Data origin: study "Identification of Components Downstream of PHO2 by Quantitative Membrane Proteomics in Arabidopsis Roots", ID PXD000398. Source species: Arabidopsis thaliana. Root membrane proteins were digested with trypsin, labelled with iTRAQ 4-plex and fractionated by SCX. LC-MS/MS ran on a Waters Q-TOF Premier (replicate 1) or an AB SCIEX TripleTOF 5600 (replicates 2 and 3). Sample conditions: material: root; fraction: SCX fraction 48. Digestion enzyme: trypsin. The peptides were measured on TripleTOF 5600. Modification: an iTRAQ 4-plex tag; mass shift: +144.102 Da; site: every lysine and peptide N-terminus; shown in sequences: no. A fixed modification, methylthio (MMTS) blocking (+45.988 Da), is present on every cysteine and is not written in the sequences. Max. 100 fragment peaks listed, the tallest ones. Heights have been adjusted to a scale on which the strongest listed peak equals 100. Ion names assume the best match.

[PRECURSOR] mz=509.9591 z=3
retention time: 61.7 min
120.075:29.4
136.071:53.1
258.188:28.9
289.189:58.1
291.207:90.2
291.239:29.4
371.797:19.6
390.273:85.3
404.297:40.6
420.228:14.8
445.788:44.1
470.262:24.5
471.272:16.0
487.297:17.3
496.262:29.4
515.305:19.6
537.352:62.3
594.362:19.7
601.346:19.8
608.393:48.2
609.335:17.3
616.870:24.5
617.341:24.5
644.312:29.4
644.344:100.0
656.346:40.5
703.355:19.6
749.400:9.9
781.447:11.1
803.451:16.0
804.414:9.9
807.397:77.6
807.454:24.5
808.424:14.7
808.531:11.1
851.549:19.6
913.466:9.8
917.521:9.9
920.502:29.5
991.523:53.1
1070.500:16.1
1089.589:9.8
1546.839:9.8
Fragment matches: {"y3": 537.35, "y4": 608.39, "b4": 644.34, "b5": 807.40, "b6": 920.50, "b7": 991.52, "a3": 487.30}
Ranked matches:
1) IQEEYLAFVK (prob. 0.90)
Mods: only the fixed ones
Formula: C67[13C]6H114N14[15N]2O19
Monoisotopic mass: 1526.8588 Da
Matched intensity: 29%
Backbone bonds with an ion: 4 of 9
Neutral mass: 1526.855 Da
Residues the ladder does not order: I1-E4, F8-K10